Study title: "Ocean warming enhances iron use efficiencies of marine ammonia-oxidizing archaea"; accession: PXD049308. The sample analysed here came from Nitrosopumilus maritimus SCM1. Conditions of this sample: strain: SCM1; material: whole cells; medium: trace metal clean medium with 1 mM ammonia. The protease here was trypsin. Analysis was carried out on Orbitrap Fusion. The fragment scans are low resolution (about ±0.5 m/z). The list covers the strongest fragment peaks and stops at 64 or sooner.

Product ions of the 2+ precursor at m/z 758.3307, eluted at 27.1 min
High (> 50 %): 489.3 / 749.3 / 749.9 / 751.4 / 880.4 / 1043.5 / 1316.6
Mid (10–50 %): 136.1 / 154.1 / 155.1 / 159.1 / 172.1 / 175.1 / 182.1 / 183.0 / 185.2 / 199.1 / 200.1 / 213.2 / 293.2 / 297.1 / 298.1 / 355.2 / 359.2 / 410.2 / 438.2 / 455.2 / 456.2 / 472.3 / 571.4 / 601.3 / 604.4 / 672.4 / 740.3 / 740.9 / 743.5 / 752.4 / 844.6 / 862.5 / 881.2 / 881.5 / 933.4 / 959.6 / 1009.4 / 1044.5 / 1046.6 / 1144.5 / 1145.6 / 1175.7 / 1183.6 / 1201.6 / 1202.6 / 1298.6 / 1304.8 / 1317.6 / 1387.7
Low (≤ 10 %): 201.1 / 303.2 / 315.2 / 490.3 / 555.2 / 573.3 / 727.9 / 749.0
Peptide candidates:
1. QADGTYEFDWQR [99%]
Error: +2.8 ppm; Share of listed intensity explained: 58%; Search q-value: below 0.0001; Measured neutral mass: 1514.647 Da; Residues the ladder does not order: none
Fragment assignments: Imm-Y 136.1, Imm-W 159.1, a2 172.1, y1 175.1, b2-18 182.1, b2 200.1, b3-18 297.1, y2 303.2, b3 315.2, b4-17 355.2, b5-18 455.2, b5-17 456.2, y3-17 472.3, y3 489.3, y3 isotope 490.3, y9^2 601.3, y4 604.4, prec-18^2 749.3, y5 751.4, y5 isotope 752.4, y6 880.4, b9-18 1009.4, y7 1043.5, y7 isotope 1044.5, y8 1144.5, y8 isotope 1145.6, y9-18 1183.6, y9 1201.6, y9 isotope 1202.6, y10 1316.6, y10 isotope 1317.6, y11 1387.7